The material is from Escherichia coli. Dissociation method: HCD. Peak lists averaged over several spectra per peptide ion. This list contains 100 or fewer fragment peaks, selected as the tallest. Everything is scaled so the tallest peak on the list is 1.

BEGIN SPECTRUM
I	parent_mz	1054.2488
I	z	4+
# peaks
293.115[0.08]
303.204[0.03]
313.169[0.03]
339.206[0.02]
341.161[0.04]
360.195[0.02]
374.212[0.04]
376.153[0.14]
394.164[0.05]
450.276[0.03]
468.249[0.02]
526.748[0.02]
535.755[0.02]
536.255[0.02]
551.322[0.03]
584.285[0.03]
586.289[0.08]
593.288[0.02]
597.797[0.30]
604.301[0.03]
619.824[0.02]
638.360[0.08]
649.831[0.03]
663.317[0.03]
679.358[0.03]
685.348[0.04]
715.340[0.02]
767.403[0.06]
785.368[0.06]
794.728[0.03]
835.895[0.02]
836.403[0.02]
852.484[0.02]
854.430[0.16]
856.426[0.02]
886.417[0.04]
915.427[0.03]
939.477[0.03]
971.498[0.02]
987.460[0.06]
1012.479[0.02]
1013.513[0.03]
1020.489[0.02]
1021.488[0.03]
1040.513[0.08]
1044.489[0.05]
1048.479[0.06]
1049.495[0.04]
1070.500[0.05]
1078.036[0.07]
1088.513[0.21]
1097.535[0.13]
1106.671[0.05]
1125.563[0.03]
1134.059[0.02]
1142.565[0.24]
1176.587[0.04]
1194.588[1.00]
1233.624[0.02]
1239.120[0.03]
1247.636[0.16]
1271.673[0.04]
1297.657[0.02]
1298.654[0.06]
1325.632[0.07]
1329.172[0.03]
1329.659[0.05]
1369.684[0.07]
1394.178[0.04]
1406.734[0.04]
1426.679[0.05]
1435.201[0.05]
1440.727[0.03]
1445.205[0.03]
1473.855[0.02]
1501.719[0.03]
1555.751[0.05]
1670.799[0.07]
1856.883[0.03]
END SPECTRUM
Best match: MPDGREVTTTPLAADDWKGVEPIYETM(+15.99)PGWSESTFGVK (0.55) / MPDGREVTTTPLAADDW(+15.99)KGVEPIYETMPGWSESTFGVK (0.35) / MPDGREVTTTPLAADDWKGVEP(+15.99)IYETMPGWSESTFGVK (0.05)
Source protein: Adenylosuccinate synthetase (purA, P0A7D4); Position in protein: 350-387; Organism: Escherichia coli
Fragment matches under the best match:
y_3	303.204
y_4	450.276
y_5	551.322
y_6	638.360
y_7	767.403
y_8	854.430
y_9	1040.513
y_10	1097.535
y_11	1194.588
y_11++	597.797
b_7	785.368
b_8	886.417
b_9	987.460
b_10	1088.513
b_11++	593.288
b_12	1298.654
b_12++	649.831
b_13	1369.684
b_13++	685.348
b_14	1440.727
b_15	1555.751
b_16	1670.799
b_16++	835.895
b_17	1856.883
b_19++	1021.488
y_11-H2O	1176.587
y_16-H2O++	915.427
b_10-H2O	1070.500
b_10-H2O++	535.755
b_11-H2O++	584.285
b_19-H2O++	1012.479
b_27-H2O++	1501.719
int. YE	293.115
int. PGW	341.161
int. PIY	374.212
int. YET-H2O	376.153
int. YET	394.164
int. PLAAD	468.249
int. PIYET	604.301
b_10-H2O++ 13C	536.255
b_16++ 13C	836.403